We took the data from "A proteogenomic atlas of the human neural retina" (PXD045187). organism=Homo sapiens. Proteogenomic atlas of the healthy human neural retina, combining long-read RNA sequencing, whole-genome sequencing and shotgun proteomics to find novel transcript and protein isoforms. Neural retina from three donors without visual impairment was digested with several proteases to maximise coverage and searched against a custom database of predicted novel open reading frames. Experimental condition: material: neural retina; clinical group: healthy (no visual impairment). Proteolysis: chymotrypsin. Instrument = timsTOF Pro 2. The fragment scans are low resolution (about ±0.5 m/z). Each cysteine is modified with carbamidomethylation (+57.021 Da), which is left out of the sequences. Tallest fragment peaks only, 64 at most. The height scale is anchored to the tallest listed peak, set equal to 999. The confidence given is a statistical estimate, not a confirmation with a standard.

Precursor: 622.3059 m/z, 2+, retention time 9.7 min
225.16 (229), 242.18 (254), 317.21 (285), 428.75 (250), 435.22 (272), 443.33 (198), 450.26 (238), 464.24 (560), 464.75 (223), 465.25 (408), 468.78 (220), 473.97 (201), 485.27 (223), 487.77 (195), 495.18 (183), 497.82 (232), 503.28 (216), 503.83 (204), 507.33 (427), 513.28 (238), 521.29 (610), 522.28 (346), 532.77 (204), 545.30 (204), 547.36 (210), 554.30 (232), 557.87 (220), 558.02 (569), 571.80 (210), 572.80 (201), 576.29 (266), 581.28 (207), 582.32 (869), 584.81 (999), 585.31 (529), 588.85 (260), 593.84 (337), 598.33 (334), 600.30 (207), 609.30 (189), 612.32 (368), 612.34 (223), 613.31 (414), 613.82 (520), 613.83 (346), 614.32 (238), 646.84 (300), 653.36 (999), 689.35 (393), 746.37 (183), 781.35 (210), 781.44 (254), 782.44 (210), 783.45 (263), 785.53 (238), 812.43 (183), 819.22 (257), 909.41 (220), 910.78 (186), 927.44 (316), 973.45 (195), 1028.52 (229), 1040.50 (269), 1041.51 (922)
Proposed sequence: TTMEKAGAHLQG
Probability correct: 99%
Other candidates: nothing close
Mods: none
Elemental formula: C51H86N16O18S
Mass error: -4.4 ppm
Explained intensity: 37%
Bonds covered: 8 of 11
Species: Homo sapiens
Measured neutral mass: 1242.597 Da
Termini: one end was not made by the enzyme
Stretches of unproven order: M3-E4, G7-H9
Assigned peaks:
225.16 229 ?
242.18 254 ?
317.21 285 y3
428.75 250 ?
435.22 272 a4
443.33 198 ?
450.26 238 ?
464.24 560 b9 2+
464.75 223 ?
465.25 408 ?
468.78 220 ?
473.97 201 ?
485.27 223 ?
487.77 195 ?
495.18 183 ?
497.82 232 ?
503.28 216 ?
503.83 204 ?
507.33 427 y5-H2O
513.28 238 ?
521.29 610 y10 2+
522.28 346 ?
532.77 204 ?
545.30 204 ?
547.36 210 ?
554.30 232 ?
557.87 220 ?
558.02 569 ?
571.80 210 y11 2+
572.80 201 ?
576.29 266 ?
581.28 207 ?
582.32 869 y6
584.81 999 b11 2+
585.31 529 ?
588.85 260 ?
593.84 337 ?
598.33 334 ?
600.30 207 ?
609.30 189 ?
612.32 368 ?
612.34 223 ?
613.31 414 precursor-H2O 2+
613.82 520 ?
613.83 346 ?
614.32 238 ?
646.84 300 ?
653.36 999 y7
689.35 393 ?
746.37 183 ?
781.35 210 ?
781.44 254 y8
782.44 210 ?
783.45 263 ?
785.53 238 ?
812.43 183 ?
819.22 257 ?
909.41 220 b9-H2O
910.78 186 ?
927.44 316 b9
973.45 195 ?
1028.52 229 ?
1040.50 269 b10
1041.51 922 y10